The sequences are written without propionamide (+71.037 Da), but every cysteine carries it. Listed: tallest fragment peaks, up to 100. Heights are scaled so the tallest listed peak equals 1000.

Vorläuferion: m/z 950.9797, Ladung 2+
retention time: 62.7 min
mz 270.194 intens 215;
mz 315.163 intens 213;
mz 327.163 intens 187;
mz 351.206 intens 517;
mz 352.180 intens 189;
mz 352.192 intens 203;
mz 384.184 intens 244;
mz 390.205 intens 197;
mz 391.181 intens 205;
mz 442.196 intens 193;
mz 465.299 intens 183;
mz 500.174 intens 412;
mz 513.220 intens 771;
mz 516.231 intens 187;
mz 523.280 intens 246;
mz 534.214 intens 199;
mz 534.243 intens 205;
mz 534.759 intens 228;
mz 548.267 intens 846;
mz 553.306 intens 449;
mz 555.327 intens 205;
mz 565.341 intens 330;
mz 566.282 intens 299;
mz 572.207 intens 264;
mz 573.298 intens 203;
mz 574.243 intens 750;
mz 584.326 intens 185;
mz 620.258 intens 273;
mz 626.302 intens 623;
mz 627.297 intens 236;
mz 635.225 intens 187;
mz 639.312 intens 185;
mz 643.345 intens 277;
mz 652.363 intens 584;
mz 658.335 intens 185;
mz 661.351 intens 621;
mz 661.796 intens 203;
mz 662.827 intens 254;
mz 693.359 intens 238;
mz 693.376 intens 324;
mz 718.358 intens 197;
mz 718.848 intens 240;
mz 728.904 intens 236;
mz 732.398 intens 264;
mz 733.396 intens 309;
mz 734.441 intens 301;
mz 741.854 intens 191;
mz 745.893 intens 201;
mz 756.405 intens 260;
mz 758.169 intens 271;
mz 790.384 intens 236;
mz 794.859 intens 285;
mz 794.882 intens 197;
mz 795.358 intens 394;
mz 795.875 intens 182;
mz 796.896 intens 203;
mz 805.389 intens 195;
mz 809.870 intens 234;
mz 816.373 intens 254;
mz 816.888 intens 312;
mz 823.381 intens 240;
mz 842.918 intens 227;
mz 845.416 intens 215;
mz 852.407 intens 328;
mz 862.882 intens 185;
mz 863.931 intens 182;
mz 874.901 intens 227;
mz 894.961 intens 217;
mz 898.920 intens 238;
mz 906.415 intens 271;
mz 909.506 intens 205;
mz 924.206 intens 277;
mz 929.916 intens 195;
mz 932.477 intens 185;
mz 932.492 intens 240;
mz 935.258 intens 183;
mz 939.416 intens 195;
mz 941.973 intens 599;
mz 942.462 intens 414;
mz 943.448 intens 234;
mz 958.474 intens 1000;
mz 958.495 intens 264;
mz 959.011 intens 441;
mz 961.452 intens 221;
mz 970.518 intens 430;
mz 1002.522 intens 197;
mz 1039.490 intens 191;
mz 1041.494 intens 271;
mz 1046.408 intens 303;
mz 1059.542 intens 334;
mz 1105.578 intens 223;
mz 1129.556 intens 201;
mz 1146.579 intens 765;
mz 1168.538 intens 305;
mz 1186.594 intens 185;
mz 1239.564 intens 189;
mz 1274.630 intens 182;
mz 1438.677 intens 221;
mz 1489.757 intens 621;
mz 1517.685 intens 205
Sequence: IRPGEYEQFESTIGFK
Assignment confidence: probable
Molecular formula: C87H129N21O27; Mass error: +4.3 ppm; Intensity explained: 15%; Species: Homo sapiens; Precursor neutral mass: 1899.945 Da; Order not shown by the fragments: I1-R2, P3-E5, Y6-E7, Q8-E10, T12-I13, G14-K16
Fragment ions: 270.194 b(2), 351.206 y(3), 553.306 b(5), 565.341 y(5), 652.363 y(6), 795.875 b(14)-NH3(2+), 816.373 y(14)(2+), 845.416 b(7), 941.973 parent-H2O(2+), 942.462 parent-NH3(2+), 1039.490 y(9)-NH3, 1168.538 y(10)-NH3, 1517.685 y(13)-NH3

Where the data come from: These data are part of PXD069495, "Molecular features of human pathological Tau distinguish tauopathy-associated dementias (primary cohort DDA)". Sampled organism(s): Homo sapiens. Conditions of this sample: material: cerebral cortex; clinical group: chronic traumatic encephalopathy; extract: sarkosyl-insoluble fraction. The peptides result from digestion with trypsin. Instrument of acquisition: timsTOF Pro.